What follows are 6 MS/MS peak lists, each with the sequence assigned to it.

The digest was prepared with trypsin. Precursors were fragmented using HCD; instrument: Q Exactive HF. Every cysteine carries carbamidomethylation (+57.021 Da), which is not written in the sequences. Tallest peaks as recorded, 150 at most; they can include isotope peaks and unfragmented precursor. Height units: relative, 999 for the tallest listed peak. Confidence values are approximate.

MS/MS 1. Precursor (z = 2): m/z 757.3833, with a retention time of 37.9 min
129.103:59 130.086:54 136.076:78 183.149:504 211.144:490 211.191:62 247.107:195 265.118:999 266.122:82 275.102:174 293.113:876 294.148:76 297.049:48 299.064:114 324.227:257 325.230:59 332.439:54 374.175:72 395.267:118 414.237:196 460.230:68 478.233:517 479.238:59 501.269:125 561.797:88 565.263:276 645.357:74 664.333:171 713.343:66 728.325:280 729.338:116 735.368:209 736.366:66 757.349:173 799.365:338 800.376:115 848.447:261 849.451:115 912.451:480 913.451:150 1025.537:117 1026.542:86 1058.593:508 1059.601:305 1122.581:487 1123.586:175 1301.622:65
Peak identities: 265.12 = a(2); 293.11 = b(2); 478.23 = y(4); 1058.59 = y(10)-CH4SO; 183.15 = internal PL-CO; 211.14 = internal PL; 1122.58 = y(10); 912.45 = y(8); 799.37 = y(7); 1059.60 = y(10)-CH4SO M+1; 728.33 = y(6); 565.26 = y(5); 848.45 = y(8)-CH4SO; 324.23 = internal PLL; 735.37 = y(7)-CH4SO; 414.24 = y(4)-CH4SO; 1123.59 = y(10) M+1; 275.10 = b(2)-H2O; 664.33 = y(6)-CH4SO; 913.45 = y(8) M+1; 501.27 = y(5)-CH4SO; 395.27 = internal PLLA; 1025.54 = y(9); 849.45 = y(8)-CH4SO M+1; 561.80 = y(10)++; 1026.54 = y(9) M+1; 266.12 = a(2) M+1; 136.08 = imm. Y; 294.15 = y(2); 645.36 = internal PLLAYS; 374.18 = b(3)-H2O; 736.37 = y(7)-CH4SO M+1; 129.10 = y(1)-H2O; 325.23 = internal PLL M+1; 479.24 = y(4) M+1; 130.09 = y(1)-NH3
Proposed peptide: EYVPLLAYSPSM[Oxidation]K - 0.99

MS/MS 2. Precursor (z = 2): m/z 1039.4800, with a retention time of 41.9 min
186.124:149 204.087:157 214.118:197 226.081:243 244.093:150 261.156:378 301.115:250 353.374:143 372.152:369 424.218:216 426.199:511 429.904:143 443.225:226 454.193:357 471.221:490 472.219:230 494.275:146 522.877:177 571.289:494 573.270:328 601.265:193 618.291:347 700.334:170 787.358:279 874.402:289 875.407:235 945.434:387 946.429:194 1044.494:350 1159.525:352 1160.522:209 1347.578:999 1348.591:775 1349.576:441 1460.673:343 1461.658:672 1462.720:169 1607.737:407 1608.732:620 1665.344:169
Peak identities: 1347.58 = y(12); 1348.59 = y(12) M+1; 1608.73 = y(14) M+1; 571.29 = y(4); 471.22 = b(5); 1607.74 = y(14); 945.43 = y(8); 261.16 = y(2); 372.15 = b(4); 454.19 = b(5)-NH3; 1159.53 = y(10); 1044.49 = y(9); 618.29 = b(6); 1460.67 = y(13); 874.40 = y(7); 787.36 = y(6); 301.12 = internal GEN; 226.08 = internal EN-H2O; 875.41 = y(7) M+1; 443.23 = a(5); 424.22 = y(3); 1160.52 = y(10) M+1; 214.12 = internal NV; 946.43 = y(8) M+1; 601.27 = b(6)-NH3; 700.33 = y(5); 244.09 = internal EN; 186.12 = internal NV-CO
Proposed peptide: AGENVFLGMDVASSEFYNK - 0.99

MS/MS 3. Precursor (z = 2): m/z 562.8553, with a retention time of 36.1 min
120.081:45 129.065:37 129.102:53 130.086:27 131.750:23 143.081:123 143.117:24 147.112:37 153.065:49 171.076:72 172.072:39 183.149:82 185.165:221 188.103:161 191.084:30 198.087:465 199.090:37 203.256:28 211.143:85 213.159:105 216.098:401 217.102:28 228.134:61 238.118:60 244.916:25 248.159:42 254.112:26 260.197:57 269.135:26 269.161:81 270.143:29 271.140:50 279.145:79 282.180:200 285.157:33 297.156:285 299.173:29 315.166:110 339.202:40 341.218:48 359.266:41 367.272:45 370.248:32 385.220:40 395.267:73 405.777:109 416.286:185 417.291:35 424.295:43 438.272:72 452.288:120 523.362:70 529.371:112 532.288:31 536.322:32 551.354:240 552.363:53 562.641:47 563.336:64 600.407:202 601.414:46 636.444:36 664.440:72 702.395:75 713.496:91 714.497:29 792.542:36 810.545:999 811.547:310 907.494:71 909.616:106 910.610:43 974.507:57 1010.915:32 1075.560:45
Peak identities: 810.55 = y(8); 198.09 = b(2)-H2O; 216.10 = b(2); 811.55 = y(8) M+1; 297.16 = b(3)-H2O; 551.35 = internal PLAIGV; 185.17 = internal VL-CO; 600.41 = y(6); 282.18 = internal PLA; 416.29 = y(4); 188.10 = a(2); 452.29 = internal PLAIG; 529.37 = y(5); 315.17 = b(3); 405.78 = y(8)++; 909.62 = y(9); 213.16 = internal VL; 713.50 = y(7); 211.14 = internal PL; 183.15 = internal PL-CO; 395.27 = internal PLAI; 260.20 = y(2); 129.10 = y(1)-H2O; 341.22 = internal AIGV; 601.41 = y(6) M+1; 359.27 = y(3); 199.09 = b(2)-H2O M+1; 147.11 = y(1); 417.29 = y(4) M+1; 714.50 = y(7) M+1; 217.10 = b(2) M+1; 130.09 = y(1)-NH3
Proposed peptide: NTVPLAIGVLK - 0.99

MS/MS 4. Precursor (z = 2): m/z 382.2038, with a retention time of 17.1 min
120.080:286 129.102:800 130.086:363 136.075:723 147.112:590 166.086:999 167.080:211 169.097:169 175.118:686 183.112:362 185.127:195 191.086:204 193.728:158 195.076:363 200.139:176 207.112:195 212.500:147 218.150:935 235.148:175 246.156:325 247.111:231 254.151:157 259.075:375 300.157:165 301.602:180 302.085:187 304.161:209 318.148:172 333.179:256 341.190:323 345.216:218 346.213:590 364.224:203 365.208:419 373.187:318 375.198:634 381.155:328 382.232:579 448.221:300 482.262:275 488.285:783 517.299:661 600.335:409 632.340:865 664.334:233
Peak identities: 218.15 = y(2); 129.10 = y(1)-H2O; 517.30 = y(5); 147.11 = y(1); 600.34 = y(6)-CH4SO; 130.09 = y(1)-NH3; 183.11 = b(2)-CH4SO; 482.26 = b(5)-CH4SO; 333.18 = y(3); 664.33 = y(6); 247.11 = b(2); 200.14 = y(2)-H2O; 318.15 = b(3); 300.16 = internal ALD; 254.15 = b(3)-CH4SO
Proposed peptide: VM[Oxidation]ALDAK - 0.99

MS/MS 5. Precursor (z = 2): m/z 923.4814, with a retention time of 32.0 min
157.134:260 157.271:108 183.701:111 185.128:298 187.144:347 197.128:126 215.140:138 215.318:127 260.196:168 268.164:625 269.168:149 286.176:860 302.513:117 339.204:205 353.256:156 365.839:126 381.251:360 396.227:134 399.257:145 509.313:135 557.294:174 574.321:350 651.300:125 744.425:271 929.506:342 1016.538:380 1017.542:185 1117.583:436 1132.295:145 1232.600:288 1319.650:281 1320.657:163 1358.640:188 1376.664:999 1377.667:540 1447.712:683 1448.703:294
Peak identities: 1376.66 = y(15); 286.18 = b(3); 1447.71 = y(16); 268.16 = b(3)-H2O; 1377.67 = y(15) M+1; 1117.58 = y(12); 1016.54 = y(11); 381.25 = b(4)-H2O; 574.32 = y(5); 187.14 = internal LT-CO; 929.51 = y(10); 185.13 = b(2); 1232.60 = y(13); 1319.65 = y(14); 744.43 = y(7); 157.13 = a(2); 1358.64 = y(15)-H2O; 1017.54 = y(11) M+1; 557.29 = y(5)-NH3; 260.20 = y(2); 1320.66 = y(14) M+1; 269.17 = b(3)-H2O M+1; 399.26 = b(4); 215.14 = internal LT; 509.31 = b(6)-H2O; 197.13 = internal LT-H2O
Proposed peptide: ALTIAGSDTSGGAGIQADLK - 0.99

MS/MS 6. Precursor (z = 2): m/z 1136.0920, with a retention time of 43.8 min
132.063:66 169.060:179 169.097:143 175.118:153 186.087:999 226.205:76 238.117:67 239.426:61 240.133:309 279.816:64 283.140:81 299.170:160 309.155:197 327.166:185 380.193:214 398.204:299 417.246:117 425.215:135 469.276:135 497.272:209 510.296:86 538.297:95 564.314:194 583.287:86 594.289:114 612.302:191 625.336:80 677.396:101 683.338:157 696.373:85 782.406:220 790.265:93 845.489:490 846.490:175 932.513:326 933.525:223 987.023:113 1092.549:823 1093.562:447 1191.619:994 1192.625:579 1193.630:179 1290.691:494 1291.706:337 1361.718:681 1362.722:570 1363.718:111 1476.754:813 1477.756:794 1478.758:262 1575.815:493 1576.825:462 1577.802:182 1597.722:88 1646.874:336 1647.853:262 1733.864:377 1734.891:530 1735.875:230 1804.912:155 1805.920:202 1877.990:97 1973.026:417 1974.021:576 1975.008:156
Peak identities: 186.09 = b(2); 1191.62 = y(10); 1092.55 = y(9); 1476.75 = y(13); 1477.76 = y(13) M+1; 1361.72 = y(12); 1192.63 = y(10) M+1; 1974.02 = y(19) M+1; 1362.72 = y(12) M+1; 1290.69 = y(11); 1575.82 = y(14); 845.49 = y(7); 1576.83 = y(14) M+1; 1973.03 = y(19); 1733.86 = y(16); 1291.71 = y(11) M+1; 1646.87 = y(15); 932.51 = y(8); 240.13 = internal PAA; 398.20 = internal PAASA; 1478.76 = y(13) M+2; 933.53 = y(8) M+1; 497.27 = internal PAASAV; 1805.92 = y(17) M+1; 564.31 = y(4); 327.17 = internal PAAS; 1193.63 = y(10) M+2; 169.06 = b(2)-NH3; 846.49 = y(7) M+1; 299.17 = b(3); 1975.01 = y(19) M+2; 1804.91 = y(17); 175.12 = y(1); 169.10 = internal PA; 417.25 = y(3); 987.02 = y(19)++; 1363.72 = y(12) M+2; 677.40 = y(5); 538.30 = b(6); 696.37 = b(8); 625.34 = b(7)
Proposed peptide: GQIPAASAVDAVVCSPALFLER - 0.99